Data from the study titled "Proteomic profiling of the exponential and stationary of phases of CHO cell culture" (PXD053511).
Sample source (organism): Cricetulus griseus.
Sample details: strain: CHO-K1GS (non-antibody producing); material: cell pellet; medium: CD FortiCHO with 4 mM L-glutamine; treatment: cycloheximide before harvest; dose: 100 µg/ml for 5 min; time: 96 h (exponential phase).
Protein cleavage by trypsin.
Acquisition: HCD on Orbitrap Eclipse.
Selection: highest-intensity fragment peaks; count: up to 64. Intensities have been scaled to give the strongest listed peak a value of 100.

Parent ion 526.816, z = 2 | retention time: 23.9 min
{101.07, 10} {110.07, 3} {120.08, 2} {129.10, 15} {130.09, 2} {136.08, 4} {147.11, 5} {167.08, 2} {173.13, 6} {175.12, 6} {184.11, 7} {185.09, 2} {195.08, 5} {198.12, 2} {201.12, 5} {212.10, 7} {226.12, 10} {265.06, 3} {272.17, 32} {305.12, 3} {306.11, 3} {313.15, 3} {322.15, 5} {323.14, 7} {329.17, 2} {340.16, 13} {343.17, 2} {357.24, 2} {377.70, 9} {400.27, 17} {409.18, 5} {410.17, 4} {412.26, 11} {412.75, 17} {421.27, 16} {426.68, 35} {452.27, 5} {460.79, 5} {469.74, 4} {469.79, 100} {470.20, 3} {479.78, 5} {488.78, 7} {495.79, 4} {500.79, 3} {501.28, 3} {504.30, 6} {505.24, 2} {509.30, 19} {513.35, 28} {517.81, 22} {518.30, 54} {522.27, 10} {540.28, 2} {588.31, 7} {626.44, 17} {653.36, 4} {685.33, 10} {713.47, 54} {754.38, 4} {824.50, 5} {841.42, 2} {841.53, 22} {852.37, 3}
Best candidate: NPQSILKPR
Reliability: 99%
Modifications: none
Theoretical neutral mass: 1051.6138 Da
Explained intensity: 74%
Observed mass: 1051.617 Da
Residues whose order the peaks leave open: none
Fragment annotation: 469.79 = y8(2+), 518.30 = prec-NH3(2+), 713.47 = y6, 272.17 = y2, 513.35 = y4, 841.53 = y7, 517.81 = prec-H2O(2+), 626.44 = y5, 400.27 = y3, 412.75 = y7-NH3(2+), 421.27 = y7(2+), 340.16 = b3, 412.26 = y7-H2O(2+), 101.07 = imm. Q, 522.27 = b5-H2O, 226.12 = internal PQ, 212.10 = b2, 323.14 = b3-NH3, 184.11 = a2, 175.12 = y1, 173.13 = internal SI-CO, 201.12 = internal SI, 460.79 = y8-H2O(2+), 195.08 = b2-NH3, 322.15 = b3-H2O, 409.18 = b4-H2O, 824.50 = y7-NH3, 653.36 = b6, 410.17 = b4-NH3, 313.15 = internal PQS, 540.28 = b5, 198.12 = internal PQ-CO, 357.24 = y6(2+)